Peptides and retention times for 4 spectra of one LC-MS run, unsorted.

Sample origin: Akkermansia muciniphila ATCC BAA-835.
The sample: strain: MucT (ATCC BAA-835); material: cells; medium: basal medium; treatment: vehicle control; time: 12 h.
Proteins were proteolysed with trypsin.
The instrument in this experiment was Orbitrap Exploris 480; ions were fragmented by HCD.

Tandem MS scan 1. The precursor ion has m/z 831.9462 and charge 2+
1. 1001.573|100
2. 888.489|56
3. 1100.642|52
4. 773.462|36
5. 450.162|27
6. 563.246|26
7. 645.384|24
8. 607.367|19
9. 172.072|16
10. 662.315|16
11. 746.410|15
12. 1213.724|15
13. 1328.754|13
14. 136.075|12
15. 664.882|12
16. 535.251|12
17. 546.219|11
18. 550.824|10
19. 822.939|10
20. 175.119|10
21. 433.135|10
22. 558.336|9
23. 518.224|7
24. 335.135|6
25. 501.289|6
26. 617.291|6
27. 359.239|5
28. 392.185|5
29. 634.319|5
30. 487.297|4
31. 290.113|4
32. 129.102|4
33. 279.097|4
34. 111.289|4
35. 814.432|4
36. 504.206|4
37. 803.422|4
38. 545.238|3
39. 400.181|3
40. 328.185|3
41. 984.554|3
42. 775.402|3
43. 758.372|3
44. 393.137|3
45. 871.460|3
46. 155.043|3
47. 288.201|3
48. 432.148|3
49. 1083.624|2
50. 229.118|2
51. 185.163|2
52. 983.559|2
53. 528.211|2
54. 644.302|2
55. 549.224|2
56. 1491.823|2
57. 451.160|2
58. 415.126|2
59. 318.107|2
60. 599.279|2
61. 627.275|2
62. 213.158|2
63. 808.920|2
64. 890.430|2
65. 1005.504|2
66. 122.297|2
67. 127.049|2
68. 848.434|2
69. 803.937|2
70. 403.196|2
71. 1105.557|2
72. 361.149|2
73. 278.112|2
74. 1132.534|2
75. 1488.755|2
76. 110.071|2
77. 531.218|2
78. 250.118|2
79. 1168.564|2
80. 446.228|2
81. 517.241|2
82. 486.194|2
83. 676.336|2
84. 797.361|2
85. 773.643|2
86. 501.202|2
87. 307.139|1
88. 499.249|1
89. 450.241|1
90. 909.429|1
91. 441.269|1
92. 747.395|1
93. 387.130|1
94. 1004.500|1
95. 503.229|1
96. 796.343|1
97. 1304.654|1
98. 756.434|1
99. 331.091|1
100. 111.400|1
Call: GNYDLVLDKSAQALR [0.99]
Matched peaks:
mz,ion
175.119,y1
288.201,y2
359.239,y3
487.297,y4
558.336,y5
773.462,y7
888.489,y8
1001.573,y9
501.289,y9^2
1100.642,y10
550.824,y10^2
1213.724,y11
607.367,y11^2
1328.754,y12
664.882,y12^2
1491.823,y13
746.410,y13^2
172.072,b2
335.135,b3
450.162,b4
563.246,b5
662.315,b6
775.402,b7
890.430,b8
1105.557,b10
1304.654,b12
756.434,y7-NH3
871.460,y8-NH3
983.559,y9-H2O
984.554,y9-NH3
1083.624,y10-NH3
155.043,b2-NH3
318.107,b3-NH3
432.148,b4-H2O
433.135,b4-NH3
545.238,b5-H2O
546.219,b5-NH3
644.302,b6-H2O
758.372,b7-NH3
307.139,a3
535.251,a5
634.319,a6
822.939,precursor-H2O^2
185.163,internal LV-CO
213.158,internal LV
229.118,internal DL
250.118,internal NY-CO
278.112,internal NY
279.097,internal YD
328.185,internal DLV
392.185,internal YDL
393.137,internal NYD
441.269,internal DLVL
136.075,imm Y
Recorded at 28.1 min

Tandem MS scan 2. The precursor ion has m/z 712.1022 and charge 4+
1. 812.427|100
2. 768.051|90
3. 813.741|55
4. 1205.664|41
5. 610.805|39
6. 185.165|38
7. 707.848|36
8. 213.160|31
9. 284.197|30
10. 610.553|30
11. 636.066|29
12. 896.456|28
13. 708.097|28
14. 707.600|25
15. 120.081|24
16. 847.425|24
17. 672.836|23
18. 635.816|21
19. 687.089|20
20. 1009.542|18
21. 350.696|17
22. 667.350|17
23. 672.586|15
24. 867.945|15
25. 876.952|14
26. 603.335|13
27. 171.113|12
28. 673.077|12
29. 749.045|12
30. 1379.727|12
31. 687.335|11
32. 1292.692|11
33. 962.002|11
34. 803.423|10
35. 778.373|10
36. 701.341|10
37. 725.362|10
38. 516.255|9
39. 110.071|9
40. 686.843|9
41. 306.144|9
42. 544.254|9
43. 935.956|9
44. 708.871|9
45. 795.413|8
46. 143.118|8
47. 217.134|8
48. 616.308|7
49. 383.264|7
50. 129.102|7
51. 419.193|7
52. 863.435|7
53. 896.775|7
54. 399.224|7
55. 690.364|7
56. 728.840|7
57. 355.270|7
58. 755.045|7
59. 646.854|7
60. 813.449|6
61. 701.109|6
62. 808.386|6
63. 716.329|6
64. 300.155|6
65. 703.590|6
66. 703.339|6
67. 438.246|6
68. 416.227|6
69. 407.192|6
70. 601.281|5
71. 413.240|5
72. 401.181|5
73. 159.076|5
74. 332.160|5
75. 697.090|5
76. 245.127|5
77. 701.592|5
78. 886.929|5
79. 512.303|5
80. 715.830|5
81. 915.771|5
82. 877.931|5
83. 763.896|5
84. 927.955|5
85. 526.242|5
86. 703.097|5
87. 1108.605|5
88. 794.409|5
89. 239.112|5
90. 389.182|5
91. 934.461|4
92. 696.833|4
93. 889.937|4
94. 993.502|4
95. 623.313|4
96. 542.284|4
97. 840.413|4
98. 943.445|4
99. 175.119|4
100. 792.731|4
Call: TGFTHGAFRPENDALASLMEQRPGSR [0.99]
Matched peaks:
mz,ion
175.119,y1
416.227,y4
350.696,y6^2
616.308,y11^2
935.956,y17^2
725.362,y19^3
749.045,y20^3
768.051,y21^3
813.741,y22^3
847.425,y23^3
635.816,y23^4
896.456,y24^3
672.586,y24^4
686.843,y25^4
159.076,b2
306.144,b3
407.192,b4
544.254,b5
601.281,b6
715.830,b13^2
886.929,b17^2
943.445,b18^2
245.127,y2-NH3
389.182,b4-H2O
526.242,b5-H2O
401.181,b8-H2O^2
877.931,b17-H2O^2
934.461,b18-H2O^2
516.255,a5
707.600,precursor-H2O^4
707.848,precursor-NH3^4
300.155,internal DAL
110.071,imm H
120.081,imm F
636.066,y23^4+i
672.836,y24^4+i
687.089,y25^4+i
687.335,y25^4+2i
708.097,precursor-NH3^4+i
716.329,b13^2+i
Another precursor seems to contribute: IVAVEPFSSPVLTQGTAGPHK (3+), giving b2 213.160, b3 284.197, b4 383.264, y4 438.246, y7 667.350, y8 795.413, y10 1009.542, y12 1205.664, y13 1292.692, y14 1379.727
Recorded at 30.2 min

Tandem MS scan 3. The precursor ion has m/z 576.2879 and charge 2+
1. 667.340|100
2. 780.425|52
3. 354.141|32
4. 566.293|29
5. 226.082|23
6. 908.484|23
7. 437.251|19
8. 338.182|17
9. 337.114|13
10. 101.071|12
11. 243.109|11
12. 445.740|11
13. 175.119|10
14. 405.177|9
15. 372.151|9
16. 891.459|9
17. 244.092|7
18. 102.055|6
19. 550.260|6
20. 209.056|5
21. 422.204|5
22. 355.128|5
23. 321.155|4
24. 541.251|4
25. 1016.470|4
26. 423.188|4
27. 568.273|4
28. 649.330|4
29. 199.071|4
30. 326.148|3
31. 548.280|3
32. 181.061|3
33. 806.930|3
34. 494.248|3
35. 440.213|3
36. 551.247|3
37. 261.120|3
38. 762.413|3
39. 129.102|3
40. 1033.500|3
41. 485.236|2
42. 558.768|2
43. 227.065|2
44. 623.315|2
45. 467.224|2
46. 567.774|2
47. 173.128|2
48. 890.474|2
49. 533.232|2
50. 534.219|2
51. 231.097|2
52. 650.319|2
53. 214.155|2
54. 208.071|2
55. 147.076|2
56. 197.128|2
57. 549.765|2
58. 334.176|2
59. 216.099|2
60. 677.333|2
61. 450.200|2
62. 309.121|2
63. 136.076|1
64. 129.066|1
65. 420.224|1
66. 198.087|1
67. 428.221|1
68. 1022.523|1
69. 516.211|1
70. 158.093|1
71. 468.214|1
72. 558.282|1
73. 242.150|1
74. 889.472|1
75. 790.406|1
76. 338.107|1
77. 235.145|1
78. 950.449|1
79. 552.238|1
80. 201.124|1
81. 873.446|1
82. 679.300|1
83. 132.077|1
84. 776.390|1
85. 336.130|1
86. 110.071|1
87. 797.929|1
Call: ENQLTEVYR [0.99]
Matched peaks:
mz,ion
175.119,y1
338.182,y2
437.251,y3
566.293,y4
667.340,y5
334.176,y5^2
780.425,y6
908.484,y7
1022.523,y8
244.092,b2
372.151,b3
485.236,b4
158.093,y1-NH3
321.155,y2-NH3
420.224,y3-NH3
548.280,y4-H2O
649.330,y5-H2O
650.319,y5-NH3
762.413,y6-H2O
890.474,y7-H2O
891.459,y7-NH3
445.740,y7-H2O^2
226.082,b2-H2O
227.065,b2-NH3
354.141,b3-H2O
355.128,b3-NH3
467.224,b4-H2O
568.273,b5-H2O
102.055,a1
216.099,a2
567.774,precursor-NH3^2
214.155,internal QL-CO
231.097,internal TE
242.150,internal QL
243.109,internal NQ
101.071,imm Q
136.076,imm Y
Recorded at 19.5 min

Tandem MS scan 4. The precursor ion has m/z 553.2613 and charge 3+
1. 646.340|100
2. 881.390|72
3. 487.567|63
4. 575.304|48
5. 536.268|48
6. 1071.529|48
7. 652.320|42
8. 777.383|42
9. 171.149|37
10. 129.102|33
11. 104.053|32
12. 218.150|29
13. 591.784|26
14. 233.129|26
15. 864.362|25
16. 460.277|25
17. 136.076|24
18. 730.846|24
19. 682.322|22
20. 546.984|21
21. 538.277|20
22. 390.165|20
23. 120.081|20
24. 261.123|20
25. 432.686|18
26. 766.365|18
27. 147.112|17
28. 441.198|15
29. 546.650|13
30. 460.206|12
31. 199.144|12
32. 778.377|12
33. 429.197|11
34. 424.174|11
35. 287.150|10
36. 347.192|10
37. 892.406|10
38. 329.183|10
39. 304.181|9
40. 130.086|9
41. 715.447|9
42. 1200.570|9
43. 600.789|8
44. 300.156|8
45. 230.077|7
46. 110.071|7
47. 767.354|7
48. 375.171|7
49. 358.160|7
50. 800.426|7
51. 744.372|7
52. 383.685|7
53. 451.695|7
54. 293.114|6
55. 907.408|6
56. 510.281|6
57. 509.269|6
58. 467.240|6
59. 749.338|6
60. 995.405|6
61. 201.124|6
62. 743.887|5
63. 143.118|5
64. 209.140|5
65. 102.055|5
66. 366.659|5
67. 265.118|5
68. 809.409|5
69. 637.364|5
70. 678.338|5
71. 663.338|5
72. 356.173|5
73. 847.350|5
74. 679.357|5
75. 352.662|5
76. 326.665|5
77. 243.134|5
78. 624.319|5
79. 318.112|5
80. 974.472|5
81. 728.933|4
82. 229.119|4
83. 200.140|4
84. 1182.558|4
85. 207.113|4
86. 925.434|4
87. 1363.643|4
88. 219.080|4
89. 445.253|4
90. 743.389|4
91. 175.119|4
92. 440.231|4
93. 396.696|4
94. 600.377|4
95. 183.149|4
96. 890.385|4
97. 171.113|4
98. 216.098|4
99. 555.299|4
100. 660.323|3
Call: FRYANNDMADLEAK [0.99]
Matched peaks:
mz,ion
147.112,y1
218.150,y2
347.192,y3
460.277,y4
575.304,y5
646.340,y6
777.383,y7
892.406,y8
467.240,b3
538.277,b4
652.320,b5
326.665,b5^2
766.365,b6
383.685,b6^2
881.390,b7
441.198,b7^2
129.102,y1-H2O
130.086,y1-NH3
200.140,y2-H2O
201.124,y2-NH3
329.183,y3-H2O
287.150,b2-NH3
749.338,b6-NH3
375.171,b6-NH3^2
864.362,b7-NH3
432.686,b7-NH3^2
995.405,b8-NH3
510.281,a4
229.119,internal DL
230.077,internal ND
243.134,internal LE
300.156,internal ADL
318.112,internal DMA
358.160,internal DLE
429.197,internal ADLE
102.055,imm E
104.053,imm M
120.081,imm F
136.076,imm Y
Recorded at 22.8 min